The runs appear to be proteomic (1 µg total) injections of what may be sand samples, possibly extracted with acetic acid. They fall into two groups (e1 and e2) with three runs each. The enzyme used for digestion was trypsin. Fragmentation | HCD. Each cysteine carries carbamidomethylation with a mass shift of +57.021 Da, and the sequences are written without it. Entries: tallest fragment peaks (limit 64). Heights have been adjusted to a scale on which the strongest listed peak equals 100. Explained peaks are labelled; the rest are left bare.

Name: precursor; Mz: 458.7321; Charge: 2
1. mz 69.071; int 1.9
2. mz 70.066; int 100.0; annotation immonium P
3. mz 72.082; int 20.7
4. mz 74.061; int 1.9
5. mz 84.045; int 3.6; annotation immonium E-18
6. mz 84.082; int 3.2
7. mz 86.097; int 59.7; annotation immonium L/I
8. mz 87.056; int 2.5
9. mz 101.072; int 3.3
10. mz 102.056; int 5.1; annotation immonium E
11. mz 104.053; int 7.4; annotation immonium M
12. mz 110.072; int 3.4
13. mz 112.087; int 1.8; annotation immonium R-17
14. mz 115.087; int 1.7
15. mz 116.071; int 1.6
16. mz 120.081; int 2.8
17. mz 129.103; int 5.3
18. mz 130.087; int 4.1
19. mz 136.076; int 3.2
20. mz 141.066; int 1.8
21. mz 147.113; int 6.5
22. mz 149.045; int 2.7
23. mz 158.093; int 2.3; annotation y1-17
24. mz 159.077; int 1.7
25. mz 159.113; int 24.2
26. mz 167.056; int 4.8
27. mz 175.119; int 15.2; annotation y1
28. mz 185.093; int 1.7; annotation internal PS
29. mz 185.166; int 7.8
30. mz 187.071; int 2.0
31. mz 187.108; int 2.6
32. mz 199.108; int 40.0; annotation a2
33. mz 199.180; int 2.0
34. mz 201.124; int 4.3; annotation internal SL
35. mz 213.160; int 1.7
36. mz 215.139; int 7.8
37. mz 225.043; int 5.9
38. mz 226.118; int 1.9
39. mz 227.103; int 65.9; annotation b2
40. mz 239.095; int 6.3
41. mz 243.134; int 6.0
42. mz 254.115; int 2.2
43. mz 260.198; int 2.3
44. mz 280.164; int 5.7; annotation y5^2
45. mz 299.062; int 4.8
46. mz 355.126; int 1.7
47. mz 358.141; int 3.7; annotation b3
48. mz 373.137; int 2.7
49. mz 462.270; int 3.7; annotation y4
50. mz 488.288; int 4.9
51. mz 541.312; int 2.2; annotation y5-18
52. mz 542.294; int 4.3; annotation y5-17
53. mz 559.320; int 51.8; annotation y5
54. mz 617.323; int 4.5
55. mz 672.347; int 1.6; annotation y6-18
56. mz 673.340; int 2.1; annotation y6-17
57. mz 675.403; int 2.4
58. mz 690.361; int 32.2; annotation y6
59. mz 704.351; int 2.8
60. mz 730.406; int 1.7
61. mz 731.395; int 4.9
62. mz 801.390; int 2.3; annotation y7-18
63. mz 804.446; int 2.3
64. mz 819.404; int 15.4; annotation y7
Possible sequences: {"PEMPSSLR": "99%"}
Mods: none
Formula: C38H65N11O13S
Precursor error: +1.4 ppm
Matched intensity: 71%
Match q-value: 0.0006
Order taken from the database: S5-L7